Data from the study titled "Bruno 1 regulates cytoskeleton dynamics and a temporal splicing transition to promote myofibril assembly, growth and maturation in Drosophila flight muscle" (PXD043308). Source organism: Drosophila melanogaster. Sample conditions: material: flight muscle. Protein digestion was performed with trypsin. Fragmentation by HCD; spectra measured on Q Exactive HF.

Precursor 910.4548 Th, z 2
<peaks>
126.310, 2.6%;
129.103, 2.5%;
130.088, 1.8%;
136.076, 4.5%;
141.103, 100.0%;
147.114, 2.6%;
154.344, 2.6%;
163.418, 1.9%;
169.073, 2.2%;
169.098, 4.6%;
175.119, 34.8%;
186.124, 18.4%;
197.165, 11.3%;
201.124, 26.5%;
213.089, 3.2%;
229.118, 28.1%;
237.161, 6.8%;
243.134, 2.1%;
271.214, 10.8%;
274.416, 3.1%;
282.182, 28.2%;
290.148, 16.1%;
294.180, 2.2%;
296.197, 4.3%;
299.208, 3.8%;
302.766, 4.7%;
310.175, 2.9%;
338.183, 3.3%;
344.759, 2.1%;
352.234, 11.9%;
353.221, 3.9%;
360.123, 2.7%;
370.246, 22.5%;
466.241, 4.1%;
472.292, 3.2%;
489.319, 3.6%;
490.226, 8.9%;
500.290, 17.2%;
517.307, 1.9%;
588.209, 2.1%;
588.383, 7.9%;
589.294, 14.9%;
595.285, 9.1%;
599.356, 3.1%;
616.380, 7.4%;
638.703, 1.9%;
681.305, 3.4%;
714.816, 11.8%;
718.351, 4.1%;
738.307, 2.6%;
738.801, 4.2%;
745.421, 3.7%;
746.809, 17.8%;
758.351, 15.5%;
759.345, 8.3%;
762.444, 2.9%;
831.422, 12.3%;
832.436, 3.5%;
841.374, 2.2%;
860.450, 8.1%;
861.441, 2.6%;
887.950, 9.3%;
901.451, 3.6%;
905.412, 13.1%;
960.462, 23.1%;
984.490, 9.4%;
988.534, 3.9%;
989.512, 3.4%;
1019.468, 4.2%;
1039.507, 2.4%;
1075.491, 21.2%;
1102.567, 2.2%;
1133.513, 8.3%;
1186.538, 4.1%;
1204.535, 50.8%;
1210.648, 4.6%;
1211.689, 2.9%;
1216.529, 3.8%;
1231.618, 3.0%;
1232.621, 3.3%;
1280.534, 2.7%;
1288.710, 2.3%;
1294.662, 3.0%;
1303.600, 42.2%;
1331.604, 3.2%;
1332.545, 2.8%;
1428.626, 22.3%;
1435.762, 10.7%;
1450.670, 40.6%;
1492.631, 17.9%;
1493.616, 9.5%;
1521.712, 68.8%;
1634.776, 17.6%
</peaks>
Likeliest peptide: K[+57.0215]LAFVEDELEVAEDR
Confidence in the match: 65%
Runners-up: [+57.0215]-KLAFVEDELEVAEDR (20%)
These differ only in where the modification sits.
Protein match: Tropomyosin-2 (Tm2, P09491)
Residues: 168-182
Observed mass: 1818.895 Da
Peak labels (first sequence): y13+ (1521.712) | y10+ (1204.535) | y11+ (1303.600) | y12+ (1450.670) | y1+ (175.119) | b2-NH3+ (282.182) | int VE (229.118) | int VE-CO (201.124) | y8+ (960.462) | b3+ (370.246) | y9+ (1075.491) | y14+ (1634.776) | b4-NH3+ (500.290) | y2+ (290.148) | y5+ (589.294) | y7+ (831.422) | b3-H2O+ (352.234) | a2+ (271.214) | y4+ (490.226) | b7+ (860.450) | a5+ (588.383) | b5+ (616.380) | y10-H2O+ (1186.538) | b3-NH3+ (353.221) | b2+ (299.208) | b6+ (745.421) | p-H2O++ (901.451) | a4+ (489.319) | b10+ isotope (1232.621) | b5-NH3+ (599.356) | b10+ (1231.618) | b9+ (1102.567) | int EL (243.134) | b4+ (517.307)